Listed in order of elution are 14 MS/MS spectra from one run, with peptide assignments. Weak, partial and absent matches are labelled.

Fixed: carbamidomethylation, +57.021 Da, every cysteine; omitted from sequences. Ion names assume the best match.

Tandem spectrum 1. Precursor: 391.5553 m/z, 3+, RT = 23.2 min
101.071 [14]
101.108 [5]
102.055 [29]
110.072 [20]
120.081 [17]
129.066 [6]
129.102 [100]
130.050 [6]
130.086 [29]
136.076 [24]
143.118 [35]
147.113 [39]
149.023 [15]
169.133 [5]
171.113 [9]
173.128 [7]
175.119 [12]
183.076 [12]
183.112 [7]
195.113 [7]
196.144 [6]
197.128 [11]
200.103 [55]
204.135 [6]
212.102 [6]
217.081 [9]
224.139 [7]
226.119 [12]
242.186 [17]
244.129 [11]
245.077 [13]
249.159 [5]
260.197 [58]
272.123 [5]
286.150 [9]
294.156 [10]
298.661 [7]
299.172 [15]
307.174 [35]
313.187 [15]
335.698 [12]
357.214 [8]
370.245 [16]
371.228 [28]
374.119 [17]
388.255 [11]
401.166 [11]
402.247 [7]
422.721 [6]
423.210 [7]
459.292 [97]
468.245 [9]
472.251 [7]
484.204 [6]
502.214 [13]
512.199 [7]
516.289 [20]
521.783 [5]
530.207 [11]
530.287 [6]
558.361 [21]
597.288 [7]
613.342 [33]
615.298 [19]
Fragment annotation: 147.113 y1 +K | 260.197 y2 +L | 558.361 y5 +QVA | 371.228 b3 +KEL | 615.298 b5 +DE | 129.102 y1-H2O | 130.086 y1-NH3 | 242.186 y2-H2O | 468.245 b4-H2O | 597.288 b5-H2O | 101.108 a1 | 299.172 QVA internal | 101.071 Imm-Q | 102.055 Imm-E
Possible sequences:
  KELDEQVALK [favoured]

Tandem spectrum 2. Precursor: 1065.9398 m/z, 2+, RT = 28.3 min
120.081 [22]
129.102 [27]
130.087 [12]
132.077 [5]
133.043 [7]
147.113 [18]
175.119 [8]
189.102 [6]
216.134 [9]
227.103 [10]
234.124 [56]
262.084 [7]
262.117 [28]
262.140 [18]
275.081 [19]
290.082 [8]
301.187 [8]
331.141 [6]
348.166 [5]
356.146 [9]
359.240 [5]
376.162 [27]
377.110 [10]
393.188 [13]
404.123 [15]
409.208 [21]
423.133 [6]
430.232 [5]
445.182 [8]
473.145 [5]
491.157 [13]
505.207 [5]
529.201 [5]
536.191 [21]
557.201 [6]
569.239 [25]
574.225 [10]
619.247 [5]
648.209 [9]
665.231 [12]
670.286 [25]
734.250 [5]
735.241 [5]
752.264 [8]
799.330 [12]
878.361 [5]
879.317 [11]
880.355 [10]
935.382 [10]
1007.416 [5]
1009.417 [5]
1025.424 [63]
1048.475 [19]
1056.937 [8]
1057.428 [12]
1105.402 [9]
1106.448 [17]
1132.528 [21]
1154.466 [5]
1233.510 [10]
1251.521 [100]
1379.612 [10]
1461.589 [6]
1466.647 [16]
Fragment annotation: none
Possible sequences: unknown

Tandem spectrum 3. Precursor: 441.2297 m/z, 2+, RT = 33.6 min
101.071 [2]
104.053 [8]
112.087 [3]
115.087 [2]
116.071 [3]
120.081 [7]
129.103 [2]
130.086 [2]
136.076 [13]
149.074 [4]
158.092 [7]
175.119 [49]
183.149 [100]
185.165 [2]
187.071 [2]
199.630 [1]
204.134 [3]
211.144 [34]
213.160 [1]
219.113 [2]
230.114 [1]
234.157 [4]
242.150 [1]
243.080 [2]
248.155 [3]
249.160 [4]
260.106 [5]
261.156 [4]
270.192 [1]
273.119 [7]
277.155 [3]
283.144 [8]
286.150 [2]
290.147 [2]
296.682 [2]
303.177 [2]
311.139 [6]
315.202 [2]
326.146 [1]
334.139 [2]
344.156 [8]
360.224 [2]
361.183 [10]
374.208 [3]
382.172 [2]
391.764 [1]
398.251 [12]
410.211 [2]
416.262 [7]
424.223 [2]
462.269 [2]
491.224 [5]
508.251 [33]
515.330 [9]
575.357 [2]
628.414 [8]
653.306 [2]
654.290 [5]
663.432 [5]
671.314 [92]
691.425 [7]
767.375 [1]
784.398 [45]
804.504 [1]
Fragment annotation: 175.119 y1 +R | 290.147 y2 +D | 361.183 y3 +A | 508.251 y4 +F | 671.314 y5 +Y | 784.398 y6 +L | 211.144 b2 +PL | 374.208 b3 +Y | 158.092 y1-NH3 | 273.119 y2-NH3 | 344.156 y3-NH3 | 491.224 y4-NH3 | 653.306 y5-H2O | 654.290 y5-NH3 | 767.375 y6-NH3 | 183.149 a2 | 187.071 AD internal | 219.113 FA internal | 249.160 LY-CO internal | 277.155 LY internal | 283.144 YF-CO internal | 311.139 YF internal | 334.139 FAD internal | 424.223 LYF internal | 112.087 Imm-R-NH3 | 120.081 Imm-F | 136.076 Imm-Y
Possible sequences:
  PLYFADR [probable]
Mass error: +0.6 ppm | Bonds covered: 6 of 6
Further peaks fit a co-eluting peptide: LRQPPVIVLQR (3+), giving 270.192 b2 | 303.177 y2 | 398.251 b3 | 416.262 y3 | 515.330 y4 | 628.414 y5 | 691.425 b6 | 804.504 b7

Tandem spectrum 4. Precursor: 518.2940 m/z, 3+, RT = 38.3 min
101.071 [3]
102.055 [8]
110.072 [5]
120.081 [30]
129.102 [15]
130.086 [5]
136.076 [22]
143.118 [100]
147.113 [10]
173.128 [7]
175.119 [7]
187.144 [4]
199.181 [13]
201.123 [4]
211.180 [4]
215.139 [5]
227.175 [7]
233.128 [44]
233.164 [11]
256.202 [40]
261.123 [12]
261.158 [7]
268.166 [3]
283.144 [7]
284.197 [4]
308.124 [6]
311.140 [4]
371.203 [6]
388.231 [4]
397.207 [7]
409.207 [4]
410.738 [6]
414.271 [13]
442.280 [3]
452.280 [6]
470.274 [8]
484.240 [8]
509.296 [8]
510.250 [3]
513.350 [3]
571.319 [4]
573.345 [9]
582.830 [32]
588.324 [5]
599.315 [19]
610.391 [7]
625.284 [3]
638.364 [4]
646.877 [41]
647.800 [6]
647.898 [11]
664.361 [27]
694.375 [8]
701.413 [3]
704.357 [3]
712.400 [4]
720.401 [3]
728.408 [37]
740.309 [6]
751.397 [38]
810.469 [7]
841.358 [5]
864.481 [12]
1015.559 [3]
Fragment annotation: none
Possible sequences: no reliable match

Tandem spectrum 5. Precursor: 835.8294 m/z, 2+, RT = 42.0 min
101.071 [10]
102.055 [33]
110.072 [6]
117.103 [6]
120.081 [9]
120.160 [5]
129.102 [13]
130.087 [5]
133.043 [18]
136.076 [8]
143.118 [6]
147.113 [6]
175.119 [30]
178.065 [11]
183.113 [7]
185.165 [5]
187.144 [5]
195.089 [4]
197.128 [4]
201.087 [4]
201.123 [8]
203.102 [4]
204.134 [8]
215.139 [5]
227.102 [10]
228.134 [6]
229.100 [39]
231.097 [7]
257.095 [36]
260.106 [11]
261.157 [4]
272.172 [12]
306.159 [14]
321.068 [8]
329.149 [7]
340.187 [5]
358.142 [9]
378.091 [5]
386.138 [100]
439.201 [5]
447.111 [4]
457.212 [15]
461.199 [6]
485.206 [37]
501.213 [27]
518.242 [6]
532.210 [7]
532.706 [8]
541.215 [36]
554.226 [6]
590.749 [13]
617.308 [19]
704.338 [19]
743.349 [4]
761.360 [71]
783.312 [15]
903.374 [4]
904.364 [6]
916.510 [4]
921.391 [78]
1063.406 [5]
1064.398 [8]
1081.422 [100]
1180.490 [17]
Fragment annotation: none
Possible sequences: unknown

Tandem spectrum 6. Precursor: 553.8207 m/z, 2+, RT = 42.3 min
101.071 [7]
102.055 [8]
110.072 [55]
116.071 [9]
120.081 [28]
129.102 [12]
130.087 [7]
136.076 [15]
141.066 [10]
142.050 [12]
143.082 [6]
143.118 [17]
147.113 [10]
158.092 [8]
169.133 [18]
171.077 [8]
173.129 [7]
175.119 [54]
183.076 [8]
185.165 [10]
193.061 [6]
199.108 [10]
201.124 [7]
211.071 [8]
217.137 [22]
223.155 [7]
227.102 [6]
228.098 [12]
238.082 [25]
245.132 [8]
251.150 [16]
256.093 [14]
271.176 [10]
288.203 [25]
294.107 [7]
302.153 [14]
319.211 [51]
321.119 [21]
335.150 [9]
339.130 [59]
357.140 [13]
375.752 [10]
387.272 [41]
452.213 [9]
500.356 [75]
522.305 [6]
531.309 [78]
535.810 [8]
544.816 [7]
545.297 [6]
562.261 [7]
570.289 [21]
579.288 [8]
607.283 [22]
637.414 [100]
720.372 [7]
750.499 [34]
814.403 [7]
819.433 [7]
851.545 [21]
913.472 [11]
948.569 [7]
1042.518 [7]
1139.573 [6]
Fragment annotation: none
Possible sequences: unassigned

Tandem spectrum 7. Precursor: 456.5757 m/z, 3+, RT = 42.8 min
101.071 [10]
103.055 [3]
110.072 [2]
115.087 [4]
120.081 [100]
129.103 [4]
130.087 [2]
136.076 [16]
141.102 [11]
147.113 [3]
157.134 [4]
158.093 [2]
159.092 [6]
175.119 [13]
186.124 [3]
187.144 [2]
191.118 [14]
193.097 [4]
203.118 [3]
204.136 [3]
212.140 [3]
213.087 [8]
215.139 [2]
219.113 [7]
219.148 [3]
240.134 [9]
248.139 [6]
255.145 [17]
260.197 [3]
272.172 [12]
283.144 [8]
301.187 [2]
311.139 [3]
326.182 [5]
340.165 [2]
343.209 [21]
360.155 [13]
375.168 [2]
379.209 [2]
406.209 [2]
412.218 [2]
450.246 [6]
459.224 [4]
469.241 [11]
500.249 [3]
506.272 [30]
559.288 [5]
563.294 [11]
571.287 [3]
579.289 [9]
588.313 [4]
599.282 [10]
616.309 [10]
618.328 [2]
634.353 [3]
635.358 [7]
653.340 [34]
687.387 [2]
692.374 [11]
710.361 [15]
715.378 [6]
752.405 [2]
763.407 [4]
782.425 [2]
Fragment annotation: none
Possible sequences: no confident match

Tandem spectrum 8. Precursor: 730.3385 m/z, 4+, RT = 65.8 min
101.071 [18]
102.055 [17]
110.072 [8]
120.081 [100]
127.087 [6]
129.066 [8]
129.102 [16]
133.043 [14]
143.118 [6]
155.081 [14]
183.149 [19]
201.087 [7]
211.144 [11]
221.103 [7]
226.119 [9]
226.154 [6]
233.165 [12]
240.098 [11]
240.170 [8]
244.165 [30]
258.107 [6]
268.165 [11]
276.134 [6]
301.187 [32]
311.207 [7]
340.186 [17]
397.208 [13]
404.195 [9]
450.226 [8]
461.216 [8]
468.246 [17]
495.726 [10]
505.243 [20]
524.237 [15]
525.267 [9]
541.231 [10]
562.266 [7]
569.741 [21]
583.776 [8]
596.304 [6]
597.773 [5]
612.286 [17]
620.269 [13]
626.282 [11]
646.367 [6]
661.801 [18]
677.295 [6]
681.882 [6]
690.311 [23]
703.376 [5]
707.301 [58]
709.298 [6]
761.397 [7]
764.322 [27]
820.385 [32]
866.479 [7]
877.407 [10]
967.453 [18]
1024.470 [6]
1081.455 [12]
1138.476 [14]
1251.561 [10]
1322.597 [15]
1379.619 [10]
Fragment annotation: none
Possible sequences: no peptide assigned

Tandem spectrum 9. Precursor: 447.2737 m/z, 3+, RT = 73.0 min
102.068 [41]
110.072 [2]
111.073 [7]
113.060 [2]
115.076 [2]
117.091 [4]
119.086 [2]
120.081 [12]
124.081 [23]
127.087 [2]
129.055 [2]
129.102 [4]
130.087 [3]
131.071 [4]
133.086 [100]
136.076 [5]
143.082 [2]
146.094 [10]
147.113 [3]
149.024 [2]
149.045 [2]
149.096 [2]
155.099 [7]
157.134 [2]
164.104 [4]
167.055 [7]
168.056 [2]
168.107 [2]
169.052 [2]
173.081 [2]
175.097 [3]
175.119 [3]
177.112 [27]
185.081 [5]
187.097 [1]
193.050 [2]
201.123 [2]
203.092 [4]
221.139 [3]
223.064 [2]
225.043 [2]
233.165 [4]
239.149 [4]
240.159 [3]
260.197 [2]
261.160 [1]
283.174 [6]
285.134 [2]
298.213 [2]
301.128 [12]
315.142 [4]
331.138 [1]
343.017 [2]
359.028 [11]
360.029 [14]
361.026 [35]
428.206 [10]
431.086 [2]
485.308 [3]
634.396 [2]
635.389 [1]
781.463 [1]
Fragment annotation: none
Possible sequences: unassigned

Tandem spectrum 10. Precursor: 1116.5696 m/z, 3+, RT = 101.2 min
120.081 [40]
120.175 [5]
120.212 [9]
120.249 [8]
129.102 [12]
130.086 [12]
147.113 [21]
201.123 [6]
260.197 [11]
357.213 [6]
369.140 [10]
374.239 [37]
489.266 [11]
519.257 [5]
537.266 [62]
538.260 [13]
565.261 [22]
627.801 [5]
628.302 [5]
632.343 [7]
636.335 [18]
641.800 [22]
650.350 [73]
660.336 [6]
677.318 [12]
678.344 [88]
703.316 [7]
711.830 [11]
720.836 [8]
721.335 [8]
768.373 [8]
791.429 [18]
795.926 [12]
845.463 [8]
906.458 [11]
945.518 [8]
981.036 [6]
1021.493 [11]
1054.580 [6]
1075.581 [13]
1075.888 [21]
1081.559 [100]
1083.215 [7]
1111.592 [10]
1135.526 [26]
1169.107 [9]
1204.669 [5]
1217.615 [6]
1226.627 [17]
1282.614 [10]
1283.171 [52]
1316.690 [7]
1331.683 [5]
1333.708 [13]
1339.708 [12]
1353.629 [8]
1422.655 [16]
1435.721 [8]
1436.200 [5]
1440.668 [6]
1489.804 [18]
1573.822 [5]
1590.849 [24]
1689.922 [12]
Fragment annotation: none
Possible sequences: not identified

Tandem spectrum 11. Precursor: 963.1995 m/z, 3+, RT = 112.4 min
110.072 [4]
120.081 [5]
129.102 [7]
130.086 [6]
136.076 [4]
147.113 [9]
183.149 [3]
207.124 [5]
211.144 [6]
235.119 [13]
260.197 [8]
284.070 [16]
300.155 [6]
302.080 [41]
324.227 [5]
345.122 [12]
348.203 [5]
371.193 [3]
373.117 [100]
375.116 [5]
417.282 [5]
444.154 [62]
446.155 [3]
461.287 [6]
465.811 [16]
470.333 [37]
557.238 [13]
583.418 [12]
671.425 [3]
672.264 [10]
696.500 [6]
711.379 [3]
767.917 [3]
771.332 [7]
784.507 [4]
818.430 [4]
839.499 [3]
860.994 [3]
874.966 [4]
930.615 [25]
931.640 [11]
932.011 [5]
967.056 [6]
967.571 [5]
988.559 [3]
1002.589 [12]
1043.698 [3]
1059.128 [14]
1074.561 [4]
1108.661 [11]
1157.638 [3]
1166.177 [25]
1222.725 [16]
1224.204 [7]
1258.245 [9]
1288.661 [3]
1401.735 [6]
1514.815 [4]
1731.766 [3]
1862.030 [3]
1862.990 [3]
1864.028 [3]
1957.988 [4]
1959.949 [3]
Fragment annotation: none
Possible sequences: no peptide assigned

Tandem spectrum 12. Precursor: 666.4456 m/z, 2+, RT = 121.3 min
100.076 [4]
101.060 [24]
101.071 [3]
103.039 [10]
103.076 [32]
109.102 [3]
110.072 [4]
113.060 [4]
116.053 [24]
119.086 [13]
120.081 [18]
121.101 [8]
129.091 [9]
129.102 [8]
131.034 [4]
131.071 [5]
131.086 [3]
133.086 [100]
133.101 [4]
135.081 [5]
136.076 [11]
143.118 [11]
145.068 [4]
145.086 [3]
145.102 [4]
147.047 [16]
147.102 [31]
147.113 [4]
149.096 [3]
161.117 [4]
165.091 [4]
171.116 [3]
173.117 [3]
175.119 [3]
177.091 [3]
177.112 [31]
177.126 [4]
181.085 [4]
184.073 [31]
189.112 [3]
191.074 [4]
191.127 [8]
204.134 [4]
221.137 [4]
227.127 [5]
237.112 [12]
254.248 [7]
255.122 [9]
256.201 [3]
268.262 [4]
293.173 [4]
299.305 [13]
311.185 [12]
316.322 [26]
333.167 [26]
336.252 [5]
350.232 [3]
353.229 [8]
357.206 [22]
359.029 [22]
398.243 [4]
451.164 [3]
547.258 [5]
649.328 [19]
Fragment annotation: none
Possible sequences: unidentified

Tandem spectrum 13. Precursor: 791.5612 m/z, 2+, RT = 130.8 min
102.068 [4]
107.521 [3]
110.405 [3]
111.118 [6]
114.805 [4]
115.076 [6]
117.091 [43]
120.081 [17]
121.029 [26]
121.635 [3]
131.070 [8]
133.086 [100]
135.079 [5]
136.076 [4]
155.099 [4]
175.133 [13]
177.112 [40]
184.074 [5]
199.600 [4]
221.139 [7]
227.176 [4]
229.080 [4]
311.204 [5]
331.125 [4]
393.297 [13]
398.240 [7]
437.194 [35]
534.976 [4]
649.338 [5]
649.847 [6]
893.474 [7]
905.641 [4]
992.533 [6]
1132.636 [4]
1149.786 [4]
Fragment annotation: none
Possible sequences: unassigned

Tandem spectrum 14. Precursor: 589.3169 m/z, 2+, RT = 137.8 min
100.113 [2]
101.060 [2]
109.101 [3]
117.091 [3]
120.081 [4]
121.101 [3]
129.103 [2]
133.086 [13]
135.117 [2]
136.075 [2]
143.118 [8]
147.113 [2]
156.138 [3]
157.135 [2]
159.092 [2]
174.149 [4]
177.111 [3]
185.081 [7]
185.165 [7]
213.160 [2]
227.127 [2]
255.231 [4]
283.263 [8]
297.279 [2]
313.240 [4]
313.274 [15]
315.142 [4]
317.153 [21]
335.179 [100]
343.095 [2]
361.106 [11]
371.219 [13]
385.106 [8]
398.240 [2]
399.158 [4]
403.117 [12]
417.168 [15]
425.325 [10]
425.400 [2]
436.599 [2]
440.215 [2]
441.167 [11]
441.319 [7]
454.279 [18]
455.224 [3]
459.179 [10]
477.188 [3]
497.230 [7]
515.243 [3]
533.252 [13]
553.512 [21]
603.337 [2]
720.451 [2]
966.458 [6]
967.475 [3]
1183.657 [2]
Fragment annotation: none
Possible sequences: no reliable match

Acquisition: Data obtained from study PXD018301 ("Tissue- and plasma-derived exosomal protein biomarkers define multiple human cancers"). Organisms in this study: Homo sapiens and Mus musculus. The study profiles the proteome of exosomes and exomeres from cancer cell lines, tissue explants, plasma and other bodily fluids to find pan-exosome markers and cancer-specific exosomal protein biomarkers. Experimental condition: strain: 4T1 (breast cancer cell line); material: exosomes from cell culture supernatant; extract: sequential ultracentrifugation, tryptic digest. Digestion protease: trypsin. Fragmentation = HCD.